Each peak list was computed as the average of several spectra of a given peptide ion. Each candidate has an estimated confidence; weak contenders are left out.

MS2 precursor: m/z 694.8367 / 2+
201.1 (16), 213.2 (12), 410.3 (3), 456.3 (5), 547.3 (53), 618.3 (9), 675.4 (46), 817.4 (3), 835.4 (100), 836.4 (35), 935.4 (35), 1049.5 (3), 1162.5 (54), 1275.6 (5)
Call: LLDIVC(cam)GAPN(deam)C(cam)R 99%
Chemical formula: C57H97N17O19S2
Explained intensity: 80%
Bonds covered: 6 of 11
Taxon: Escherichia coli
Annotated peaks:
547.3: y(4)
618.3: y(5)
675.4: y(6)
817.4: y(7)-H2O
835.4: y(7)
836.4: y(7) iso1
1162.5: y(10)
1275.6: y(11)

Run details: The sample comes from Escherichia coli. Fragmentation: HCD. Expect fragment mass errors of up to 0.5 m/z.